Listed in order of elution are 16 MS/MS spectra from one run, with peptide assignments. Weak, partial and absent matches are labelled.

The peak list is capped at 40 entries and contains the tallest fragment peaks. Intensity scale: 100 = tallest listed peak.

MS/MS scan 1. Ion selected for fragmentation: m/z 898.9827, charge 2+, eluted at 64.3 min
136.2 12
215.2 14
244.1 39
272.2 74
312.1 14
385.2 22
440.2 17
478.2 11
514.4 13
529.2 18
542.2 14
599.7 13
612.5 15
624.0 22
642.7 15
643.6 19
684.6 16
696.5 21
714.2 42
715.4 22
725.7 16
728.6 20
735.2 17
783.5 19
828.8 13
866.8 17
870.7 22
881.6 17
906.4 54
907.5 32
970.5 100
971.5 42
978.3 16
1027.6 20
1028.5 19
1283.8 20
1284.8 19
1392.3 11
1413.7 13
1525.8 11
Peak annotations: y9 at 970.5; y10^2 +I at 542.2; y12 +EA at 1283.8; y12^2 at 642.7; b3 +(+57.02)-TII at 385.2; b4 +E at 514.4; b5 +E at 643.6; b6 +A at 714.2; b6-H2O at 696.5; b8-H2O at 906.4; a2 at 244.1; y2 or b2 at 272.2; y14 or b14 at 1525.8; b6 isotope at 715.4; b8-H2O isotope at 907.5; y9 isotope at 971.5; y12 isotope at 1284.8
Match: (+57.02)-TIIEEAIPM(+15.99)ATGPKPR
Estimated confidence: 30%
Observed mass: 1795.951 Da

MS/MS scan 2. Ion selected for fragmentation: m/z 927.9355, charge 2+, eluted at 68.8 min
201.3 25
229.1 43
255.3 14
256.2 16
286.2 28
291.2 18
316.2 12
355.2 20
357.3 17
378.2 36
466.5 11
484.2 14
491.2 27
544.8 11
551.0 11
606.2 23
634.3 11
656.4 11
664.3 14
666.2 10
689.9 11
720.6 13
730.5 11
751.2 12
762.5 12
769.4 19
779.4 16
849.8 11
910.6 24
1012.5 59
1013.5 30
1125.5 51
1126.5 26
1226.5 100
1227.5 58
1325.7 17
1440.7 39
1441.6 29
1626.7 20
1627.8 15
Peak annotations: y3 +GSK at 291.2; y4 +S at 378.2; y5 +I at 491.2; y6 +D at 606.2; y7 +Y at 769.4; y9 +DQ at 1012.5; y10 +L at 1125.5; y11 +T at 1226.5; y12 +V at 1325.7; y13 +S(+27.99) at 1440.7; y15 +GE at 1626.7; b2 +VE at 229.1; b3 +G at 286.2; b7 at 730.5; a2 at 201.3; y9 isotope at 1013.5; y10 isotope at 1126.5; y11 isotope at 1227.5; y13 isotope at 1441.6; y15 isotope at 1627.8
Match: VEGES(+27.99)VTLDQYDISGSK
Estimated confidence: 85%
Molecular formula: C78H123N19O33
Monoisotopic mass: 1853.8531 Da
Error: +1.8 ppm
Matched intensity: 71%
Cleavages seen: 12 of 16
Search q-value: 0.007
Observed mass: 1853.856 Da
Stretches of unproven order: V1-E2, D9-Q10, G15-K17

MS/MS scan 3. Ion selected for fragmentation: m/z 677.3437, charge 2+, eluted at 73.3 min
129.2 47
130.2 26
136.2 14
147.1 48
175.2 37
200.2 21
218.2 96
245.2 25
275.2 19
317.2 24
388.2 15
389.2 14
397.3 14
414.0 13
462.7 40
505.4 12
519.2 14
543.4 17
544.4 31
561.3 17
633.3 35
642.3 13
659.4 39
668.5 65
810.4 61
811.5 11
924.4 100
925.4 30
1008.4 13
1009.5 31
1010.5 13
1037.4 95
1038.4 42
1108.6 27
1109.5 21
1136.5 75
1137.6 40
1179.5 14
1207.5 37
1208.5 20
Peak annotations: y1 +K at 147.1; y2 +A at 218.2; y3 +V at 317.2; y5 +NL at 544.4; y6 +D at 659.4; y9 +DYA at 1008.4; b6 at 810.4; b7 +N at 924.4; b7^2 at 462.7; b8 +L at 1037.4; b8^2 at 519.2; b9 +V at 1136.5; b10 +A at 1207.5; y1-H2O at 129.2; y2-H2O at 200.2; y6-NH3 at 642.3; a9 at 1108.6; p-H2O^2 at 668.5; immonium Y at 136.2; b6 isotope at 811.5; b7 isotope at 925.4; b8 isotope at 1038.4; b9 isotope at 1137.6; b10 isotope at 1208.5
Match: (+42.01)-FRDYADNLVAK
Estimated confidence: 70%
Observed mass: 1352.673 Da

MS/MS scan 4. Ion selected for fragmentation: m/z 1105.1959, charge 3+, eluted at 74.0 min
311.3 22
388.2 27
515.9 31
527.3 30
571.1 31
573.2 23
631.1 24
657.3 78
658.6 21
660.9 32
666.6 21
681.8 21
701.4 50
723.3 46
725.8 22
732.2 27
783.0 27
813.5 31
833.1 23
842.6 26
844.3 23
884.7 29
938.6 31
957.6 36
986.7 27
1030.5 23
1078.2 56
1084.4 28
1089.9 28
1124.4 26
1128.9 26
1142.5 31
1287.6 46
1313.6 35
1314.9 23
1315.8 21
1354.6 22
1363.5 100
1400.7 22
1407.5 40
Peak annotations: y7 at 844.3; y9 +GE at 1030.5; y9^2 at 515.9; y10^2 +D at 573.2; y21^2 at 1078.2; y22^2 +T at 1128.9; y26^2 at 1314.9; y27^2 +P at 1363.5; y28^3 +S at 938.6; b25^2 at 1142.5; b7-H2O at 571.1; y12^2 or b15^2 at 657.3; y18^2 or b21^2 at 957.6; y12 or b15 at 1313.6; y27-NH3^2 or y27-H2O^2 at 1354.6; y13 or b16 at 1400.7
Match: GGN(+0.98)GNTSPSGDITPGSPSTDISPADGEETVVLKR
Estimated confidence: 70%
Alternatives: GGNGN(+0.98)TSPSGDITPGSPSTDISPADGEETVVLKR - 15%
Observed mass: 3312.566 Da

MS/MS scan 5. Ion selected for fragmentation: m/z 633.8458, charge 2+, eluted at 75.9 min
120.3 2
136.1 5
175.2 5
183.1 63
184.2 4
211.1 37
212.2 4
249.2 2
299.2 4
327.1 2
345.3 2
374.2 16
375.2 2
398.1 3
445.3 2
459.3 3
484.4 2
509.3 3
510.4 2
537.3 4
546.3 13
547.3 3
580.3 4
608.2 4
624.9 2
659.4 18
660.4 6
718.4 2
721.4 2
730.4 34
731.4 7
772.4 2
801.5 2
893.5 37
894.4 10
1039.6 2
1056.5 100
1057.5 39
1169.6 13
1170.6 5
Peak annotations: y1 +R at 175.2; y4 +NAV at 459.3; y5 +S at 546.3; y6 +L at 659.4; y7 +A at 730.4; y8 +Y at 893.5; y9 +Y at 1056.5; y10 +I at 1169.6; b2 +PI at 211.1; b3 +Y at 374.2; b4 +Y at 537.3; b5 +A at 608.2; b6 +L at 721.4; y9-NH3 at 1039.6; a2 at 183.1; a4 at 509.3; a5 at 580.3; immonium Y at 136.1; b3 isotope at 375.2; y5 isotope at 547.3; y6 isotope at 660.4; y7 isotope at 731.4; y8 isotope at 894.4; y9 isotope at 1057.5; y10 isotope at 1170.6
Match: PIYYALSNAVR
Estimated confidence: 99%
Molecular formula: C59H91N15O16
Monoisotopic mass: 1265.6768 Da
Error: +0.2 ppm
Matched intensity: 92%
Cleavages seen: 8 of 10
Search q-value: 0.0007
Observed mass: 1265.677 Da
Stretches of unproven order: N8-V10

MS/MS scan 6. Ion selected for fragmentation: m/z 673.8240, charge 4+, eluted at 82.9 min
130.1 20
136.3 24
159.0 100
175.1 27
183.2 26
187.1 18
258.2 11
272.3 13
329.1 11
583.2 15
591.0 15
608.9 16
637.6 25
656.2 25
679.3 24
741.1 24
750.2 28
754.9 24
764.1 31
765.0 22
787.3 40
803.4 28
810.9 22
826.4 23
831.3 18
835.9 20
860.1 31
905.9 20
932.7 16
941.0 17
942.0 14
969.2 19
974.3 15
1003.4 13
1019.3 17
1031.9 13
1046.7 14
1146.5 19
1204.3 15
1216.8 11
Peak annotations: none
Match: no peptide assigned
Observed mass: 2691.267 Da

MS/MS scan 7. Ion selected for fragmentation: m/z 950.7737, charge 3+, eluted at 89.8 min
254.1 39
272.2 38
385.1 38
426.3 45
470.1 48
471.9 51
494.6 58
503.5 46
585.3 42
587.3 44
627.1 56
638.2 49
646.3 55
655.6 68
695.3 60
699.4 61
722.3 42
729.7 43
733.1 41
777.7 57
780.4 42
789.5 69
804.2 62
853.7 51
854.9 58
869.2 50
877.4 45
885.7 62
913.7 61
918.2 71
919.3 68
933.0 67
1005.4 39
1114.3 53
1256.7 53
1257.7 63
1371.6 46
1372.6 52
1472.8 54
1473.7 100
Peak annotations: y2 +PR at 272.2; y7 at 733.1; y12 at 1256.7; y13 +D at 1371.6; b3 +SHC(+57.02) at 385.1; b5 +SL at 585.3; b8 +LGY at 918.2; b9 +S at 1005.4; b17^2 at 869.2; y2-H2O at 254.1
Match: SHC(+57.02)SLLGYSVSSVTDGSSEYYVAGAPR via the M+1 peak
Estimated confidence: 90%
Molecular formula: C122H185N33O44S
Monoisotopic mass: 2848.2974 Da
Matched intensity: 21%
Cleavages seen: 9 of 26
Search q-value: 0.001
Observed mass: 2849.299 Da (M+1 peak)
Stretches of unproven order: S1-C3, S4-L5, L6-Y8, V10-T14, G16-S17, S18-Y20, Y21-A25, P26-R27

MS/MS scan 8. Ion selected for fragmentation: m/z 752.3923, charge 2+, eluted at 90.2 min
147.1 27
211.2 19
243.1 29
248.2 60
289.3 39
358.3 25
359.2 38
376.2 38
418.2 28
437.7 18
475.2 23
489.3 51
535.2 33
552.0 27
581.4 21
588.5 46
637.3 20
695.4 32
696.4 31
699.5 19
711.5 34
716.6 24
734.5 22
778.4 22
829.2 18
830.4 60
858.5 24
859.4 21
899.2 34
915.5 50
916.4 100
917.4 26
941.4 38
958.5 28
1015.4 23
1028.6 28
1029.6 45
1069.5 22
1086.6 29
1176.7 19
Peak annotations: y3 +HYR at 475.2; y4 +L at 588.5; y5 +K at 716.6; b2 +(+42.01)-VT at 243.1; b3 +D at 358.3; b9 at 1029.6; y5-NH3 at 699.5; y7 or b8 at 916.4
Match: (+42.01)-VTDETSIKLHYR
Estimated confidence: 85%
Molecular formula: C66H106N18O22
Monoisotopic mass: 1502.7729 Da
Error: -1.9 ppm
Matched intensity: 24%
Cleavages seen: 5 of 11
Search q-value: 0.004
Observed mass: 1502.770 Da
Stretches of unproven order: V1-T2, E4-I7, H10-R12

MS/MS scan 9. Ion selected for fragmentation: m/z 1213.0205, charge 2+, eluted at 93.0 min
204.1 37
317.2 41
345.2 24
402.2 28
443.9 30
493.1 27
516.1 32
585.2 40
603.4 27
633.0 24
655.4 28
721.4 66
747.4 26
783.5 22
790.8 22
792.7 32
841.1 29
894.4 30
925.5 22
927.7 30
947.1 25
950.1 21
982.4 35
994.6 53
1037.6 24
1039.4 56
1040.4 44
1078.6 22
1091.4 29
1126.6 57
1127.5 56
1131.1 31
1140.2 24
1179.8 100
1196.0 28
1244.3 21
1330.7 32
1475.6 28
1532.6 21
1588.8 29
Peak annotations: y5 at 493.1; y9 at 721.4; y11 +GF at 925.5; y12 +G at 982.4; y13 +G at 1039.4; y14 +S at 1126.6; y16 +GF at 1330.7; y20 at 1588.8; b4 at 345.2; b5 +G at 402.2; b7 +GG at 516.1; b8 +S at 603.4; b11 +SFG at 894.4; b8-H2O at 585.2; a4 at 317.2; y13 isotope at 1040.4
Match: (+26.02)-GGGFGGGSSFGGGSGFSGGGFGGGGFGGGR
Estimated confidence: 35%
Observed mass: 2424.026 Da

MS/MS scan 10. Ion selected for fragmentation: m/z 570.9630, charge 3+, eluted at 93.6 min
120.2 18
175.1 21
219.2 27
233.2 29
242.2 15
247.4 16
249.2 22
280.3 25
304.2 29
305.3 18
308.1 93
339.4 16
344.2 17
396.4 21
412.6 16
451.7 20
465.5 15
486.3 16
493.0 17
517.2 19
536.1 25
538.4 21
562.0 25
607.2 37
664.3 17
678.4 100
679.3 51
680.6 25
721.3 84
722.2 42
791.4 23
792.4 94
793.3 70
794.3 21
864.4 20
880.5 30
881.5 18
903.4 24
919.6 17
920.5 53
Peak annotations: y1 +R at 175.1; y5 at 664.3; y6 +G at 721.3; y7 +A at 792.4; y8 +Q at 920.5; b2 +H(+57.02)I at 308.1; b4 +PM at 536.1; b5 +A at 607.2; b6 +A at 678.4; b7 +L at 791.4; b7^2 at 396.4; y2 or b5^2 at 304.2; y4 or y9^2 at 517.2; b6 isotope at 679.3; y6 isotope at 722.2
Match: H(+57.02)IPMAALQAGFNVER
Estimated confidence: 50%
Alternatives: (+57.02)-HIPMAALQAGFNVER - 20%
These differ only in where the modification sits.
Observed mass: 1709.867 Da

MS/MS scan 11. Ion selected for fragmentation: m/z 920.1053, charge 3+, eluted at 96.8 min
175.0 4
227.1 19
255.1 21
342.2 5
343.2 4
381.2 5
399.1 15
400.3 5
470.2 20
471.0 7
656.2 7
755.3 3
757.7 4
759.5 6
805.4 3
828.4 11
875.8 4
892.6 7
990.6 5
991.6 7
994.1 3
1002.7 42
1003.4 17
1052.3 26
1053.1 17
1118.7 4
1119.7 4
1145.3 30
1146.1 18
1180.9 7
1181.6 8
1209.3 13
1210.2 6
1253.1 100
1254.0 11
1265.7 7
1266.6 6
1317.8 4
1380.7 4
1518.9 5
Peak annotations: y1 +R at 175.0; y6 at 805.4; y8 +GQ at 990.6; y9 +Q at 1118.7; y10 +F at 1265.7; y11 +D at 1380.7; y12^2 +H at 759.5; y13^2 +H at 828.4; y14^2 +E at 892.6; y16^2 +GY at 1002.7; y17^2 +V at 1052.3; y18^2 +W at 1145.3; y19^2 +A at 1180.9; y20^2 +G at 1209.3; b2 +(+26.02)-VE at 255.1; b3 +S at 342.2; b4 +G at 399.1; b5 +A at 470.2; b6 +W at 656.2; b7 +V at 755.3; b4-H2O at 381.2; b15-H2O^2 at 875.8; a2 at 227.1; b5 isotope at 471.0; y10 isotope at 1266.6
Match: (+26.02)-VESGAWVGYEHHDFQGQQFILER
Estimated confidence: 90%
Monoisotopic mass: 2757.2936 Da
Error: +0.2 ppm
Matched intensity: 57%
Cleavages seen: 15 of 22
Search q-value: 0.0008
Observed mass: 2757.294 Da
Stretches of unproven order: V1-E2, G8-Y9, G16-Q17, Q18-E22

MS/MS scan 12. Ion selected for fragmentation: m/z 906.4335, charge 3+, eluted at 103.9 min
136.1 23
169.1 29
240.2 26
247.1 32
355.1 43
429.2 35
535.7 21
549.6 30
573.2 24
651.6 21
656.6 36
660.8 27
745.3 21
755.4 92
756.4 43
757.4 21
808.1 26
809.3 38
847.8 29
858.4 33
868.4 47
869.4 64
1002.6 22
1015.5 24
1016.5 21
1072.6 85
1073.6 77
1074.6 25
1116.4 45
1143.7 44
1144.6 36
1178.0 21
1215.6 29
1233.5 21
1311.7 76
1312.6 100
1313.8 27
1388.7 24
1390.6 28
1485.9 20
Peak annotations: y6 at 755.4; y7 +I at 868.4; y9 +GF at 1072.6; y10 +A at 1143.7; y12 +PA at 1311.7; y12^2 at 656.6; y14 +SS at 1485.9; b5 at 573.2; b7 +N(+0.98)G at 745.3; b8 +I at 858.4; b12-NH3 at 1215.6; b13-H2O^2 at 651.6; b14-H2O at 1388.7; y8 or y20^2 at 1015.5; immonium Y at 136.1; y6 isotope at 756.4; y10 isotope at 1144.6
Match: YASHNN(+0.98)GITSSVSSPAAGFIGFQFTR
Estimated confidence: 80%
Observed mass: 2716.279 Da

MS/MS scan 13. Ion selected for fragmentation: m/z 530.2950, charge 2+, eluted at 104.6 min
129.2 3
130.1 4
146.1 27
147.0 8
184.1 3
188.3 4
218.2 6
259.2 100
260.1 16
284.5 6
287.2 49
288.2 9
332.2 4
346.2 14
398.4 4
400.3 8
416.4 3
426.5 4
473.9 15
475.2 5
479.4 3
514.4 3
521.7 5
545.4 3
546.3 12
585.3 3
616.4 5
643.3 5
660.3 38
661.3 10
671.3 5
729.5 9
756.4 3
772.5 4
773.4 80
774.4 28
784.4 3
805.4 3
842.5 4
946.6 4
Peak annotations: none
Match: not identified
Observed mass: 1058.575 Da

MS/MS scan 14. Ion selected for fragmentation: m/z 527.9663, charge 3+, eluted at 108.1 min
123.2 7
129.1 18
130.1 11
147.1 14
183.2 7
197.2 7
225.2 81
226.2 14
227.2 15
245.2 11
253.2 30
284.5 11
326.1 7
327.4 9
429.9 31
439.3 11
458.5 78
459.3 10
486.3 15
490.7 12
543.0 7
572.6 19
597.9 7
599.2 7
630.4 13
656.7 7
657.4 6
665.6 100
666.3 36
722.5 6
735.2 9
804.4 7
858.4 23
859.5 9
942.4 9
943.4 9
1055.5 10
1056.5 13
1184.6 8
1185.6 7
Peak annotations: y1 +K at 147.1; y7^2 at 458.5; y9^2 +ID at 572.6; y11^2 +AD at 665.6; b2 +(+26.02)-IL at 253.2; b4 +AD at 439.3; b10^2 at 597.9; y1-H2O at 129.1; a2 at 225.2
Match: (+26.02)-ILADIDIREEIQK
Estimated confidence: 35%
Observed mass: 1580.877 Da

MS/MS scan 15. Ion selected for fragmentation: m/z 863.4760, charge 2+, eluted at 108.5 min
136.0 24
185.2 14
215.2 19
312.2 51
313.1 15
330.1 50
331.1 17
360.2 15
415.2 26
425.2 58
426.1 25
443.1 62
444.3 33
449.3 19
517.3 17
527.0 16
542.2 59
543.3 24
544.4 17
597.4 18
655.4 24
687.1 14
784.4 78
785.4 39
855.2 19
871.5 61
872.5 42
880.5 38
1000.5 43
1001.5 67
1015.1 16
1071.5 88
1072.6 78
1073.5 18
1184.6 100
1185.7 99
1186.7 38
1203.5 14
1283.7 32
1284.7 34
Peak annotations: y7 at 784.4; y8 +S at 871.5; y9 +E at 1000.5; y10 +A at 1071.5; y11 +I at 1184.6; y12 +V at 1283.7; b3 +(+42.01)-EAS at 330.1; b4 +L at 443.1; b5 +V at 542.2; b6 +I at 655.4; b4-H2O at 425.2; a2 at 215.2; a4 at 415.2; b5 isotope at 543.3; y7 isotope at 785.4; y8 isotope at 872.5
Match: (+42.01)-EASLVIAESPSALQLR
Estimated confidence: 85%
Molecular formula: C75H128N20O26
Monoisotopic mass: 1724.9309 Da
Error: +3.8 ppm
Matched intensity: 53%
Cleavages seen: 7 of 15
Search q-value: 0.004
Observed mass: 1724.937 Da
Stretches of unproven order: E1-S3, P10-R16

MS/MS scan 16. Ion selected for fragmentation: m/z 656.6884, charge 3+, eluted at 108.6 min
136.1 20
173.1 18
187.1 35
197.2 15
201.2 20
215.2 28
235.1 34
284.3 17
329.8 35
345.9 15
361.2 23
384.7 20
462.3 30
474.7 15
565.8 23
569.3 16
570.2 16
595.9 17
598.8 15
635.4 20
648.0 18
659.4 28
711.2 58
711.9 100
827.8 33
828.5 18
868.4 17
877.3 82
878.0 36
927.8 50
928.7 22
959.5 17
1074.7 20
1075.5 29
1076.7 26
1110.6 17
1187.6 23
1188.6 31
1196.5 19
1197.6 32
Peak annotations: y4 at 462.3; y6^2 +PV at 329.8; y9 +GML at 959.5; y10 +D at 1074.7; y11 +I at 1187.6; y13^2 +PH at 711.2; y13^3 at 474.7; y15^2 +TM at 827.8; y16^2 +V at 877.3; y17^2 +T at 927.8; b2 +LT at 215.2; b11 at 1196.5; b11^2 at 598.8; b2-H2O at 197.2; a2 at 187.1
Match: LTVTMPHIDGMLPVVSTR via the M+1 peak
Estimated confidence: 99%
Molecular formula: C86H147N23O25S2
Monoisotopic mass: 1966.0380 Da
Matched intensity: 43%
Cleavages seen: 10 of 17
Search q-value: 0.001
Observed mass: 1967.043 Da (M+1 peak)
Stretches of unproven order: T4-M5, P6-H7, G10-M11, P13-V14, V15-R18

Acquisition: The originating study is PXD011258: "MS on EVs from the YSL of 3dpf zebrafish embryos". The sample was taken from Danio rerio. Embryos dissociated with collagenase I; exosomes isolated from supernatant by ultracentrifugation; GFP-trap enrichment; nanoLC C18 100 min gradient on Orbitrap Fusion, HCD with ion trap MS2. Recorded for this sample: material: extracellular vesicles. Peptides were generated by digestion with trypsin. For these measurements the instrument was LTQ Orbitrap and fragmentation was done by HCD. Fragment tolerance: 0.5 m/z.